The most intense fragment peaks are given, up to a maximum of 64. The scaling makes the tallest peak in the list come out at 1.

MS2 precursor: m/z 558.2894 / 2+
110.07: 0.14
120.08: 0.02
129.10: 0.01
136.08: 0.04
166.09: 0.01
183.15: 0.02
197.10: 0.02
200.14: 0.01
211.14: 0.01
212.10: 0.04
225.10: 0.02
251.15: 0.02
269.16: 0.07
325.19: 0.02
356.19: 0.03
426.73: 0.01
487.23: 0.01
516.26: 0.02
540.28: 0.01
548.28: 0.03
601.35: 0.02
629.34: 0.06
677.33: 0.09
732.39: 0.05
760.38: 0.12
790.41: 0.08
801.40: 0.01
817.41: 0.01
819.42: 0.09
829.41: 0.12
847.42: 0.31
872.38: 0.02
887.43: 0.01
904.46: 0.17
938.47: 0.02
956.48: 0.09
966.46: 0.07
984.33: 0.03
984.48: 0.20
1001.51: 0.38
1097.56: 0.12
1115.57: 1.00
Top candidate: RDLMLMSHL, high
Modified residues: none
Chemical formula: C47H82N14O13S2
Calculated monoisotopic mass: 1114.5627 Da
Mass error: +1.4 ppm
Explained intensity: 66%
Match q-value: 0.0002
Precursor neutral mass: 1114.564 Da
Annotation: 110.07 [immonium H] | 251.15 [y2-H2O] | 269.16 [y2] | 356.19 [y3] | 487.23 [y4] | 516.26 [b4] | 601.35 [a5] | 629.34 [b5] | 732.39 [a6] | 760.38 [b6] | 819.42 [a7] | 829.41 [b7-H2O] | 847.42 [b7] | 956.48 [a8] | 966.46 [b8-H2O] | 984.48 [b8] | 1115.57 [precursor]
Apparently also in the isolation window: LPNIEERIM [z=2] - 211.14 [b2] | 325.19 [b3] | 548.28 [y4] | 677.33 [y5] | 790.41 [y6] | 904.46 [y7] | 1001.51 [y8]

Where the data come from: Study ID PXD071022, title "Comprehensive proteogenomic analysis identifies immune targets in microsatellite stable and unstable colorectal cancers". Sample source (organism): Homo sapiens. Sample conditions: material: primary tumor tissue (large intestine); clinical group: colorectal adenocarcinoma; extract: HLA class I peptides (W6/32 immunoprecipitation). The samples were not digested with a protease. The peptides were measured on Orbitrap Ascend.